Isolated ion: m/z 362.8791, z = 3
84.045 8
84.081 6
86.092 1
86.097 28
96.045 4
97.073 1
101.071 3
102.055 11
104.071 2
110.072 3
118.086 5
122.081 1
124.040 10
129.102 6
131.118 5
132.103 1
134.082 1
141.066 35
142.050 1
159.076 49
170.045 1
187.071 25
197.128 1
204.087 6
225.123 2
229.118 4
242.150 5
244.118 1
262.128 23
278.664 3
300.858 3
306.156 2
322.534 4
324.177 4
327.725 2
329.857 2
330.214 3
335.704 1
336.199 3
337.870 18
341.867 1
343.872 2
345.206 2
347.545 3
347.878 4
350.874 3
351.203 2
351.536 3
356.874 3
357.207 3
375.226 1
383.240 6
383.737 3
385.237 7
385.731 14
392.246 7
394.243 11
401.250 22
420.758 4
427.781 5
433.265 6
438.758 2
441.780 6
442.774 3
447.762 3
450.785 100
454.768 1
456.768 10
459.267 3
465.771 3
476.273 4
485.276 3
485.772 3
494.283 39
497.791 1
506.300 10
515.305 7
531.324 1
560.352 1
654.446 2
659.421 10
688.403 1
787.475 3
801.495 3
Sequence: GELQKRKEV
Chance of being right: 99%
Close rivals: none found
PTMs: none; Precursor mass error: -3.5 ppm; Matched intensity: 54%; Bond coverage: 8 of 8; Protein match: RuvB-like 2 (RUVBL2, Q9Y230); Species: Homo sapiens; Observed mass: 1085.615 Da; Residues the ladder does not order: none
Fragment ions: imm. E-H2O (84.05), imm. K-NH3 (84.08), imm. L/I (86.10), imm. Q (101.07), imm. E (102.06), y1 (118.09), a2 (159.08), b2 (187.07), y2-H2O (229.12), internal LQ (242.15), y7^3 (300.86), y5^2 (330.21), y8^3 (343.87), p-H2O^3 (356.87), p-NH3^3 (357.21), y3 (375.23), y6-H2O^2 (385.24), y6-NH3^2 (385.73), y6^2 (394.24), b7^2 (420.76), y7-H2O^2 (441.78), y7^2 (450.79), b8-H2O^2 (476.27), b8^2 (485.28), y8-H2O^2 (506.30), y8^2 (515.31), y4 (531.32), y5 (659.42), y6 (787.48)

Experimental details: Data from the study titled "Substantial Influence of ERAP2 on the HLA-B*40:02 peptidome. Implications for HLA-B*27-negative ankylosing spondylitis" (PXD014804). Species sampled: Homo sapiens. HLA class I peptides immunopurified from 1x10^9 cells with W6/32 antibody, eluted with 1% TFA, 5 kDa filtered; Reprosil C18-Aqua capillary column, 180 min 7-40% acetonitrile gradient, Q Exactive Plus data-dependent MS/MS. The samples were not digested with a protease. These are HCD spectra.